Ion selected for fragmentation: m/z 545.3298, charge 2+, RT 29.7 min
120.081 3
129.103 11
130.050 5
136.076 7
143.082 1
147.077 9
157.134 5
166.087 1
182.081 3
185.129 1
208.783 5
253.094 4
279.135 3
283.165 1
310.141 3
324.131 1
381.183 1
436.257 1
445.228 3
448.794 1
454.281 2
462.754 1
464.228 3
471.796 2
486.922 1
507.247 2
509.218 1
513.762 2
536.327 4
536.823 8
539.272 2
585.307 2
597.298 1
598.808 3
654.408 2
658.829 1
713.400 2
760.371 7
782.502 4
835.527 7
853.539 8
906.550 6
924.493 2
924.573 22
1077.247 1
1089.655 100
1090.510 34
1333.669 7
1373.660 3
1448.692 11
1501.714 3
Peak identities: y1+ +F 166.087, y4+ +KAA 436.257, b5+ 654.408, b6+ +K 782.502, b7+ +A 853.539, b8+ +A 924.573, b7-H2O+ 835.527, b8-NH3++ 454.281, precursor-H2O++ 536.327, precursor-NH3++ 536.823, precursor+ 1089.655, imm. F 120.081
Candidate: QRQKIKAAF
Estimated confidence: 0.99
Other candidates: none
Mods: none
Chemical formula: C49H84N16O12
Precursor error: -0.4 ppm
Explained intensity: 50%
Bonds covered: 4 of 8
Source protein: Annexin A7 (ANXA7, P20073)
Residues the ladder does not order: Q1-I5

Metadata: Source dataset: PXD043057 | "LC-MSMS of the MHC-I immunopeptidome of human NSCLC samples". The biological source of the sample is Homo sapiens. Sample conditions: material: lung tumor tissue; clinical group: non-small cell lung carcinoma; extract: MHC class I immunoprecipitation (W6/32), eluted peptides. Measurement was carried out with no protease digestion. Instrument: orbitrap.